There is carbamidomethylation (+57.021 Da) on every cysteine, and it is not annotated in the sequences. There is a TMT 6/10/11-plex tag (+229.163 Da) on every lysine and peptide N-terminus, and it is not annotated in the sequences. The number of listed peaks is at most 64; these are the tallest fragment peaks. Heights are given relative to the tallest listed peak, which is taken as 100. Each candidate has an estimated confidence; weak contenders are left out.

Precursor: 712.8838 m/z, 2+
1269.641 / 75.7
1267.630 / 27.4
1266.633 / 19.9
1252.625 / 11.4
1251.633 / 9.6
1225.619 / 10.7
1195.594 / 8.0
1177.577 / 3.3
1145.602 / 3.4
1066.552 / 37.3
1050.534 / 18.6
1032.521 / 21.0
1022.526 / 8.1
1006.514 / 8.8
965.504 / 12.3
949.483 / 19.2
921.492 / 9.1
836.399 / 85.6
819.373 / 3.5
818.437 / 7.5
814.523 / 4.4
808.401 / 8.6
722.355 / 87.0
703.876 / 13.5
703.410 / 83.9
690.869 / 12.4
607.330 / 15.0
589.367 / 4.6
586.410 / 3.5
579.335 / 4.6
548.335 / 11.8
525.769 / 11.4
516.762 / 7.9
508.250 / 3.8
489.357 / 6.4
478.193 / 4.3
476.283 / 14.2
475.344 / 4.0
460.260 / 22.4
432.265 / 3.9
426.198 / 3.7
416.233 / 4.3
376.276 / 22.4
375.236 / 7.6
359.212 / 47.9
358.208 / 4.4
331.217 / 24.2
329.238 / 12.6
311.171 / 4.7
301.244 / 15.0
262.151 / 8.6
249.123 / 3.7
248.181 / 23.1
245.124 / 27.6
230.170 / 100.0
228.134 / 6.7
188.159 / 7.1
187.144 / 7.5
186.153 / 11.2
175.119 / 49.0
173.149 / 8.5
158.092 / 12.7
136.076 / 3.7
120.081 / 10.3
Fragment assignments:
imm F 120.081
y1-NH3 158.092
y1 175.119
int(NI) 228.134
tag ion 230.170
y2-NH3 245.124
int(TF) 249.123
y2 262.151
a1 331.217
y3-NH3 358.208
b1 359.212
y3 375.236
a2 432.265
b2 460.260
y4 476.283
int(TFDN) 478.193
a3 579.335
y5 589.367
b3 607.330
y6 703.410
precursor-H2O^2 703.876
b4 722.355
a5 808.401
y7 818.437
b5-NH3 819.373
b5 836.399
a6 921.492
b6 949.483
y8 965.504
b7-H2O 1032.521
b7 1050.534
y9 1066.552
b8-H2O 1145.602
Best hit: ETFDNITISR
Confidence: high, 99%
Modified residues: only the fixed ones; Monoisotopic mass: 1423.7510 Da; Mass error: +1.4 ppm; Explained intensity: 68%; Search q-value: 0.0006; From protein: Sodium-dependent phosphate transport protein 2B (SLC34A2, O95436); Organism: Homo sapiens; Precursor neutral mass: 1423.753 Da; Cleavage: one end was not made by the enzyme

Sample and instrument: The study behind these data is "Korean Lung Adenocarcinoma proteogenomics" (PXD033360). Taxon: Homo sapiens. Experimental condition: material: lung tissue; clinical group: never-smoker lung adenocarcinoma without EGFR or ALK alteration; extract: tryptic peptides, high-pH reversed-phase fraction, global proteome; fraction: 4. The protease used was trypsin. Mass spectrometer: Q Exactive. Fragmentation method: HCD.